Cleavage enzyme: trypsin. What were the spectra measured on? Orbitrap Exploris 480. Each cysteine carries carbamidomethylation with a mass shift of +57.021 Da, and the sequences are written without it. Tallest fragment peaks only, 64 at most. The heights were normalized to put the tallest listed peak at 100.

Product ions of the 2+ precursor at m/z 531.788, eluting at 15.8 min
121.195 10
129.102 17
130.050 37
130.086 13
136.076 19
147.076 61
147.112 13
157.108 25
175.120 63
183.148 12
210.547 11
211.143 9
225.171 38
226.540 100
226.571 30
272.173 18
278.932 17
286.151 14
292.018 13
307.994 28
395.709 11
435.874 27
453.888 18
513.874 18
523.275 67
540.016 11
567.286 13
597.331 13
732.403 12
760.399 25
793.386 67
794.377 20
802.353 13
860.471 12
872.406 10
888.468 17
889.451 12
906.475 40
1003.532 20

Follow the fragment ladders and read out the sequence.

The precursor appears at m/z 531.788 with charge 2+; its neutral mass is 1061.561 Da.

The y ions, taken from the C-terminus, build up from water plus a proton (19.018):
y1 175.120: +156.102 = R
y ion 567.286: +392.166 = a gap that this step does not resolve
y ion 793.386: +226.100 = perhaps E + P (order unknown)
y ion 906.475: +113.089 = L/I
From the final y ion to the full peptide (MH+): 156.09 = R

b ladder, read from the N-terminal end, beginning with a proton (1.007):
b ion 597.331: +596.324 = a gap that this step does not resolve
b ion 760.399: +163.068 = Y
b ion 888.468: +128.069 = Q
The gap from the last b ion to the whole peptide (MH+, less water) is 156.09, which corresponds to R

Joining the ladders at b 597.331 and y 567.286: 101.04 = T

Reading, N- to C-terminus: RL{226.100}TYQR (unresolved stretches are given as masses). L stands for leucine or isoleucine, which have the same mass.

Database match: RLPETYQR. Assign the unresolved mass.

226.100 Da is PE, whose residues add up to 226.095.
The whole peptide comes to 1061.562 Da, against 1061.561 measured.

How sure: 0.99
Matched peaks: 175.12 (y1) | 567.29 (y4) | 793.39 (y6) | 906.48 (y7) | 597.33 (b5) | 760.40 (b6) | 888.47 (b7) | 157.11 (y1-H2O) | 286.15 (y2-NH3) | 889.45 (y7-NH3) | 732.40 (a6) | 860.47 (a7) | 523.28 (parent-NH3^2) | 136.08 (imm. Y)